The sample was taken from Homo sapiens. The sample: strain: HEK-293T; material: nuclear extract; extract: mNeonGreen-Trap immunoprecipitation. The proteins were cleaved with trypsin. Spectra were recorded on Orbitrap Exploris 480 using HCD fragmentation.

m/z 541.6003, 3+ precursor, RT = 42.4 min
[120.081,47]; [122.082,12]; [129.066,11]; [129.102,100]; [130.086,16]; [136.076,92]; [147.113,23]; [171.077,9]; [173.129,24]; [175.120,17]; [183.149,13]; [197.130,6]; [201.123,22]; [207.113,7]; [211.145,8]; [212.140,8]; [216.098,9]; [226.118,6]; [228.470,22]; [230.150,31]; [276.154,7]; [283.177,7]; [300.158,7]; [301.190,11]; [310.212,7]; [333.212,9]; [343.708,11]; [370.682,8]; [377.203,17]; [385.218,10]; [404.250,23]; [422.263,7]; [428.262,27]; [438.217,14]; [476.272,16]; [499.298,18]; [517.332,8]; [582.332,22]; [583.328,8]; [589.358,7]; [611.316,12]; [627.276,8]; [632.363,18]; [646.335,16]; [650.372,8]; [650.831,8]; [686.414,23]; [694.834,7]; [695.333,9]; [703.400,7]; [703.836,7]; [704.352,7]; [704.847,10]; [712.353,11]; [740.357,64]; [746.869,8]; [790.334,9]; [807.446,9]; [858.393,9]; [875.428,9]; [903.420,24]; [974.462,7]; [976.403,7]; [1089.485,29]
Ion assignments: y1 +K (147.113) | y2 +E (276.154) | y3 +T (377.203) | y4 +V (476.272) | y5 +I (589.358) | y6 +P (686.414) | y6^2 (343.708) | y12^2 (704.352) | b2 +TN (216.098) | b7 (790.334) | y1-H2O (129.102) | y1-NH3 (130.086) | imm F (120.081) | y12^2 M+1 (704.847)
Possible peptides:
1) TNDEDKSFPIVTEK - 0.99
Modified residues: none | Theoretical neutral mass: 1621.7835 Da | Intensity explained: 29% | Backbone bonds with an ion: 8 of 13 | Protein match: N-acetyltransferase ESCO2 (ESCO2, Q56NI9) | Position in protein: 112-125 | Protein's organism: Homo sapiens | Measured neutral mass: 1621.779 Da | Order taken from the database: T1-N2, D3-S7